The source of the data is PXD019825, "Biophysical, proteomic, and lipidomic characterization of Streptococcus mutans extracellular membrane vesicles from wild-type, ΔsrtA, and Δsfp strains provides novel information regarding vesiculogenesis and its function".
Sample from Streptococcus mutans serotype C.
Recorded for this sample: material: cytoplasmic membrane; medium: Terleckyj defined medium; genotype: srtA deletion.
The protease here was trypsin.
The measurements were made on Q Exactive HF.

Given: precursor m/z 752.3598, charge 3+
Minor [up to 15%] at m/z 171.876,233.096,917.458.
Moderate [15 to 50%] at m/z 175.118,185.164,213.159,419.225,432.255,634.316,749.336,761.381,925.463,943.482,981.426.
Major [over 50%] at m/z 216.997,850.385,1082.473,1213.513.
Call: NDKNTLTVGVMTMTDSDKER, 0.90
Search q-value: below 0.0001; Observed mass: 2254.058 Da
Annotation:
175.118  y1
233.096  int MT
432.255  y3
634.316  y5
749.336  y6
850.385  y7
925.463  b9-18
943.482  b9
981.426  y8
1082.473  y9
1213.513  y10